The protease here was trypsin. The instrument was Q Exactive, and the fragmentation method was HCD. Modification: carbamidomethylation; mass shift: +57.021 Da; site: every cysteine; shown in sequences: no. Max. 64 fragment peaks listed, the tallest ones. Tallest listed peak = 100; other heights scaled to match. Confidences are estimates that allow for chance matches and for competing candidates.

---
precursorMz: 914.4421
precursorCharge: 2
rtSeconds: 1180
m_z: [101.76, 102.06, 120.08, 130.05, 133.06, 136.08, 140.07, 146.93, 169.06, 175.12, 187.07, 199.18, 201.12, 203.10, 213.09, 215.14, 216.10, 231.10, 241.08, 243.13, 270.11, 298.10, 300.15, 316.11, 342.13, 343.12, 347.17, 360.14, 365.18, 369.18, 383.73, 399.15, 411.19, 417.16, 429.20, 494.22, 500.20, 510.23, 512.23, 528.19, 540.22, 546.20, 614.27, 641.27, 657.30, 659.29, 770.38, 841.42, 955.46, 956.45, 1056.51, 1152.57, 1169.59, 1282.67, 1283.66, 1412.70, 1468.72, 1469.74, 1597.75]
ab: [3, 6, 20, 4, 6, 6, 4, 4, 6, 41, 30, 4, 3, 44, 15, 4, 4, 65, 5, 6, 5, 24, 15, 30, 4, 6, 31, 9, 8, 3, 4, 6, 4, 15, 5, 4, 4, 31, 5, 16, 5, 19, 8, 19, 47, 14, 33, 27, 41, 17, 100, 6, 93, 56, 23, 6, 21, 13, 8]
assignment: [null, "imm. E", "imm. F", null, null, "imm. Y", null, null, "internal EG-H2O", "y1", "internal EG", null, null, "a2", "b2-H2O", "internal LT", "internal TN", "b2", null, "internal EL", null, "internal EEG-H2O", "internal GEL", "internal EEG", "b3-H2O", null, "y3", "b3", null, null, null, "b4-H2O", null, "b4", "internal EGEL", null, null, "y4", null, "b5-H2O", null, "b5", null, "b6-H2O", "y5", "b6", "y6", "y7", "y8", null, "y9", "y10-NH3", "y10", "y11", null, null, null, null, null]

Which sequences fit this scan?
TEEGELLTNALFYGDR
Conf.: 99%

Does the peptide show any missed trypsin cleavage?
None present.

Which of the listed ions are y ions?
y1, y3, y4, y5, y6, y7, y8, y9, y10 and y11.

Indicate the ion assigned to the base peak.
The peak at m/z 1056.51 belongs to y9, i.e. the last 9 residues (TNALFYGDR), charge 1+.